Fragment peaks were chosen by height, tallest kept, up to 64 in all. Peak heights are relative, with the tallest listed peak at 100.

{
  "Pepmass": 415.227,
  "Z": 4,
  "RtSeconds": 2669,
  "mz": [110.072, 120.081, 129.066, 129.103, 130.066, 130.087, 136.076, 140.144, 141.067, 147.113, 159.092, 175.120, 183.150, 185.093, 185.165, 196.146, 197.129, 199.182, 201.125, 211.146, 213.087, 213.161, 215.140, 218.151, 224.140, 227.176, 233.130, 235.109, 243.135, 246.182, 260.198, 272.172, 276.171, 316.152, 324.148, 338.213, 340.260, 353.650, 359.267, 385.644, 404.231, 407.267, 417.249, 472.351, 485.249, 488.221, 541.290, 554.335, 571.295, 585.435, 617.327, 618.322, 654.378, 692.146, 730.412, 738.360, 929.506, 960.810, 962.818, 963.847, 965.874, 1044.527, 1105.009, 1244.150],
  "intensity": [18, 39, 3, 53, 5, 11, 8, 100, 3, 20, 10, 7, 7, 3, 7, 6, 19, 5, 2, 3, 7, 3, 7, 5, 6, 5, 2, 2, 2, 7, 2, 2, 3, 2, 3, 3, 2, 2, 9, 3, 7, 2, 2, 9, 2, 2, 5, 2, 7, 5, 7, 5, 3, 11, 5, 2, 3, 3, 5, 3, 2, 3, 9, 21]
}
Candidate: QLFKPDFQLHWAK 0.99
Modified residues: none
Formula: C81H116N20O18
Bonds covered: 8 of 12
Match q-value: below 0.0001
Order not fixed by the main ion series: Q1-K4, F7-Q8
Assignments:
129.10,y1-18
120.08,imm(F)
147.11,y1
110.07,imm(H)
130.09,y1-17
159.09,imm(W)
404.23,y3
571.30,y9^2
224.14,b2-18
541.29,y4
218.15,y2
1044.53,y8
654.38,y5
929.51,y7
738.36,internal PDFQLH
201.13,y2-17

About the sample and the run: Protein digestion was performed with trypsin. Fragmentation used: HCD.